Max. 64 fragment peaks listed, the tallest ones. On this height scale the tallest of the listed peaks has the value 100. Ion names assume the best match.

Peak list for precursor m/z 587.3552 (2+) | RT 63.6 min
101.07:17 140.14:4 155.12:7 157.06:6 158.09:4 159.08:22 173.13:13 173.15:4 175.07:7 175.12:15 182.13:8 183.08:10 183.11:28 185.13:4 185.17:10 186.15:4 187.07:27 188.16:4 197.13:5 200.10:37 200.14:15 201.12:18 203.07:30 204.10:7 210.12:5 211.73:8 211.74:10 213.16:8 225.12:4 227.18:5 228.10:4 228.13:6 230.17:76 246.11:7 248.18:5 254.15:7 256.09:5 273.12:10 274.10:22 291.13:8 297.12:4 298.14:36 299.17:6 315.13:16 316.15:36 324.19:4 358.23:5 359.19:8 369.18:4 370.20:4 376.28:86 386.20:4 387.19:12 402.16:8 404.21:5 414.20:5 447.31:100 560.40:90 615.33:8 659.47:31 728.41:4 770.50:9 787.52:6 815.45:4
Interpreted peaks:
* 447.31 = y2
* 560.40 = y3
* 376.28 = y1
* 230.17 = cleaved tag
* 200.10 = AQ internal
* 316.15 = b3
* 298.14 = b3-H2O
* 659.47 = y4
* 203.07 = SD internal
* 183.11 = b2-H2O
* 187.07 = DA internal
* 159.08 = DA-CO internal
* 274.10 = SDA internal
* 201.12 = b2
* 101.07 = imm(Q)
* 315.13 = DAQ internal
* 200.14 = QV-CO internal
* 173.13 = a2
* 387.19 = b4
* 185.17 = VL-CO internal
* 770.50 = y5-NH3
* 359.19 = a4
* 213.16 = VL internal
* 402.16 = SDAQ internal
* 175.07 = SD-CO internal
* 228.13 = QV internal
* 787.52 = y5
* 299.17 = AQV internal
* 256.09 = SDA-H2O internal
* 414.20 = DAQV internal
* 185.13 = LA internal
* 369.18 = b4-H2O
Sequence: LSDAQVLAK(tmt)
Confidence: 99%
Other possibilities: none close
Mods: a TMT 6/10/11-plex tag on K9 | Molecular formula: C49[13C]4H93N12[15N]O16 | Theoretical neutral mass: 1172.6968 Da | Matched intensity: 81% | Backbone bonds with an ion: 7 of 8 | Protein match: Replication factor C subunit 2 (RfC4, P53034) | Residues whose order the peaks leave open: L1-S2

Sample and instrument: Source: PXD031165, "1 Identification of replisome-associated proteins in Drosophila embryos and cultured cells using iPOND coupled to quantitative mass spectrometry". Sample organism: Drosophila melanogaster. Experimental condition: material: whole embryos; time: 3-5 h after egg laying (post-MZT); extract: iPOND streptavidin pull-down of EdU-labelled nascent chromatin; multiplexed conditions: EdU pulse and thymidine chase replicates. The enzyme used for digestion was trypsin. Acquired with HCD fragmentation.